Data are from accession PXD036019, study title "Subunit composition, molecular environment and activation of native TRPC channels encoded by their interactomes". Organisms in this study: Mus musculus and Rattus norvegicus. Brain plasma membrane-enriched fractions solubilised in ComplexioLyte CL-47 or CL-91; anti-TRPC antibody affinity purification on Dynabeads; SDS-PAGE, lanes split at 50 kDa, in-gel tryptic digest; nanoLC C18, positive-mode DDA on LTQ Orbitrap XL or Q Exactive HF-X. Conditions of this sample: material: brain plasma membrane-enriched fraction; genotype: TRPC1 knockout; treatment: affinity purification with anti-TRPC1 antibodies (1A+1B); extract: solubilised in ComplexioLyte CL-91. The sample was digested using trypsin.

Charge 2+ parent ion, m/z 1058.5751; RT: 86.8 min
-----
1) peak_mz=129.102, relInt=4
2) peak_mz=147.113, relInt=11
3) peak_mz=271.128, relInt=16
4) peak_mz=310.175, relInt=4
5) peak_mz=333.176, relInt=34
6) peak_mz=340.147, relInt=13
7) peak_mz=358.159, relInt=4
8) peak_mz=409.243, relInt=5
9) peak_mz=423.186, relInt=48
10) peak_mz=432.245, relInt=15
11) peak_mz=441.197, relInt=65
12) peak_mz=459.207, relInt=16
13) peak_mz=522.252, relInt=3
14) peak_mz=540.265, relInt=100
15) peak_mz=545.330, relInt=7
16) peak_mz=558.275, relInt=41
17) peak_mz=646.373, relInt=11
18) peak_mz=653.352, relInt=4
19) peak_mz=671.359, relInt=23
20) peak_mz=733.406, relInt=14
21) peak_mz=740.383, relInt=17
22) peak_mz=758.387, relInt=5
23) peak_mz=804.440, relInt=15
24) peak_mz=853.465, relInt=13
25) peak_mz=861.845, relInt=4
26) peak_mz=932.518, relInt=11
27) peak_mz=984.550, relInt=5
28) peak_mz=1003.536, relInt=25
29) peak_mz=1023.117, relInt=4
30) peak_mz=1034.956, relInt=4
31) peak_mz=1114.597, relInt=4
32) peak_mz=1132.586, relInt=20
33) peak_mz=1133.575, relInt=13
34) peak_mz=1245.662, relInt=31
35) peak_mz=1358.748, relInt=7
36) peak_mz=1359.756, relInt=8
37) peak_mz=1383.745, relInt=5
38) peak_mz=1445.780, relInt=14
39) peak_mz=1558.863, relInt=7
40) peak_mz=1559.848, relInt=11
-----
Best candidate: [Formyl]-LESTVLSILEAQASTLVGEK, very likely, 85% or other, long shot, 15%
Modified residues: formylation on the N-terminus
Chemical formula: C92H158N22O34
Mass error: +2.2 ppm
Matched intensity: 87%
Bond coverage: 16 of 19
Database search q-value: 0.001
Fragment assignments: b5-H2O = 540.265 | b4-H2O = 441.197 | b5 = 558.275 | y3 = 333.176 | y12 = 1245.662 | y10 = 1003.536 | b6 = 671.359 | y11 = 1132.586 | b7-H2O = 740.383 | b2 = 271.128 | b4 = 459.207 | y4 = 432.245 | y8 = 804.440 | y14 = 1445.780 | y7 = 733.406 | b8-H2O = 853.465 | b3-H2O = 340.147 | y11 M+1 = 1133.575 | y15 M+1 = 1559.848 | y1 = 147.113 | y6 = 646.373 | y13 M+1 = 1359.756 | y5 = 545.330 | y13 = 1358.748 | y15 = 1558.863 | b13 = 1383.745 | b7 = 758.387 | b9 = 984.550 | b6-H2O = 653.352 | y1-H2O = 129.102 | b3 = 358.159